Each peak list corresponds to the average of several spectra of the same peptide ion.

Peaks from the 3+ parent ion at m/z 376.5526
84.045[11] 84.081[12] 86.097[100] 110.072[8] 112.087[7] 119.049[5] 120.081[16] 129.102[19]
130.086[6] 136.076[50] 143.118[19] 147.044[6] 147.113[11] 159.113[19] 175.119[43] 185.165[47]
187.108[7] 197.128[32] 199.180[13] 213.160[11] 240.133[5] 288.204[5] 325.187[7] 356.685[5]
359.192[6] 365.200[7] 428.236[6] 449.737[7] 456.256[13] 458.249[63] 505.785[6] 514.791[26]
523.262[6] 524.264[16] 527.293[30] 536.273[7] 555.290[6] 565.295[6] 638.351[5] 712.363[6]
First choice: VLSVFHNRR
Confidence in the match: 99%
Chemical formula: C50H82N18O12; Monoisotopic mass: 1126.6360 Da; Matched intensity: 57%; Bond coverage: 4 of 8; Source protein: Uncharacterized oxidoreductase YdgJ (ydgJ, P77376); Residues: 117-125; Protein's organism: Escherichia coli
Peak identities:
84.045[11] [unassigned] 84.081[12] [unassigned] 86.097[100] [imm L/I] 110.072[8] [imm H] 112.087[7] [imm R-NH3] 119.049[5] [unassigned] 120.081[16] [imm F] 129.102[19] [unassigned]
130.086[6] [unassigned] 136.076[50] [unassigned] 143.118[19] [unassigned] 147.044[6] [unassigned] 147.113[11] [unassigned] 159.113[19] [int. SV-CO] 175.119[43] [y1] 185.165[47] [a2]
187.108[7] [int. SV] 197.128[32] [unassigned] 199.180[13] [unassigned] 213.160[11] [b2] 240.133[5] [unassigned] 288.204[5] [unassigned] 325.187[7] [unassigned] 356.685[5] [y5-NH3^2]
359.192[6] [unassigned] 365.200[7] [y5^2] 428.236[6] [y3-NH3] 449.737[7] [y7-NH3^2] 456.256[13] [unassigned] 458.249[63] [y7^2] 505.785[6] [y8-H2O^2] 514.791[26] [y8^2]
523.262[6] [unassigned] 524.264[16] [unassigned] 527.293[30] [unassigned] 536.273[7] [unassigned] 555.290[6] [unassigned] 565.295[6] [y4-NH3] 638.351[5] [unassigned] 712.363[6] [y5-NH3]

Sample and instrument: Source species: Escherichia coli. Fragmentation | HCD.